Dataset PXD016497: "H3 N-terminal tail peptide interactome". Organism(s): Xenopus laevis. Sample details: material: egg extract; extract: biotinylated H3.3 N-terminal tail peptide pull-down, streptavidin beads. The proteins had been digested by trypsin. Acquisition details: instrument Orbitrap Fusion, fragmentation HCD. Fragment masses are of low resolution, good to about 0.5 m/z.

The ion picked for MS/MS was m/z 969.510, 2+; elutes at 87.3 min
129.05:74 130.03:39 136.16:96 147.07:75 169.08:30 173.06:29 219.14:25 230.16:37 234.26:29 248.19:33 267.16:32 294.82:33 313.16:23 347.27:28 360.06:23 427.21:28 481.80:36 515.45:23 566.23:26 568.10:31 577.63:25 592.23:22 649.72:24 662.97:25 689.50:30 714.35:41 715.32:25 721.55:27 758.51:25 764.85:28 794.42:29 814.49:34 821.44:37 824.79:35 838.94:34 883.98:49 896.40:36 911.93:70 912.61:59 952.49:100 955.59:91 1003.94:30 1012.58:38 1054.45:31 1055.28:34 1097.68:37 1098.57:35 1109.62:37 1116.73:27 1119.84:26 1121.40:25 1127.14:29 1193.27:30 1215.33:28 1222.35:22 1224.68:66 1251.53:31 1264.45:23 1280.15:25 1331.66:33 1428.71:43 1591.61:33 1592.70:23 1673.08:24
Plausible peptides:
#1 DFPVRNLLGPDFGYVTK	0.99
Calculated mass: 1937.0047 Da; Backbone bonds with an ion: 11 of 16; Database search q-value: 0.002; Order taken from the database: V4-L8, F12-G13
Labelled peaks: 147.07 = y1 +K, 248.19 = y2 +T, 347.27 = y3 +V, 714.35 = y6 +FGY, 838.94 = y15++, 911.93 = y16++ +F, 360.06 = b3 +DFP, 955.59 = b8, 1012.58 = b9 +G, 1109.62 = b10 +P, 1224.68 = b11 +D, 1428.71 = b13 +FG, 129.05 = y1-H2O, 814.49 = a7, 136.16 = imm(Y), 715.32 = y6 iso1